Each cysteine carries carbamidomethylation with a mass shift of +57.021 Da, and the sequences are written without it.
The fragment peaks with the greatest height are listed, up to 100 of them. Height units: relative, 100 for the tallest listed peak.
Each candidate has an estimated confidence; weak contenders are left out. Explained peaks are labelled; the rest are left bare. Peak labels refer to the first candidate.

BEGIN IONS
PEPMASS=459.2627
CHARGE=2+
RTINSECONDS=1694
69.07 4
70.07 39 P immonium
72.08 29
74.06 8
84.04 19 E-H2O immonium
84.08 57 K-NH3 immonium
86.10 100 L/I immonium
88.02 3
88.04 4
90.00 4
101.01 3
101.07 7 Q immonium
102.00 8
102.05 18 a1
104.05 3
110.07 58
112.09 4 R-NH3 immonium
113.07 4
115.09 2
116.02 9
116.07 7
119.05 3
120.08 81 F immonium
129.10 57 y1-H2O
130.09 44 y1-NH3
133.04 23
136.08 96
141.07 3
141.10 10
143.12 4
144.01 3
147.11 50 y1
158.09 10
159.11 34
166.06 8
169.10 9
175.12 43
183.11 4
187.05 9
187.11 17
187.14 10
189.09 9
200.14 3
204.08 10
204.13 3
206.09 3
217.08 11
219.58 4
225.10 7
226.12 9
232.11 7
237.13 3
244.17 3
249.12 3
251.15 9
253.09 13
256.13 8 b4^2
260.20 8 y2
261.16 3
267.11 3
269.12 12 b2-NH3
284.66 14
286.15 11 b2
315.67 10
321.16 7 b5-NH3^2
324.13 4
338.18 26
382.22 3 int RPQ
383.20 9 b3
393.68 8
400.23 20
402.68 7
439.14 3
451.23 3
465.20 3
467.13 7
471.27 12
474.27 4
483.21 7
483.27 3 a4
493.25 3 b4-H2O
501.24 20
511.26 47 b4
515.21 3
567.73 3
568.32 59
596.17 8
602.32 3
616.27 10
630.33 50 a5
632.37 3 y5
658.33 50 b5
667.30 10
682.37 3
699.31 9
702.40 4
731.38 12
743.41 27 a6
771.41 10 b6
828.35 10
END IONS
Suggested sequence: ERPQFIK (high, 95%)
Mass error: -2.4 ppm; Backbone bonds with an ion: 5 of 6; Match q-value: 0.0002; Species: Mytilus edulis; Precursor neutral mass: 916.511 Da; Residues whose order the peaks leave open: E1-R2

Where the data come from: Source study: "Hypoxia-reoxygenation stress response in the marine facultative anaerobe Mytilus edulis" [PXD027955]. Sample species: Mytilus edulis. Cleaved with trypsin. MS used: Q Exactive.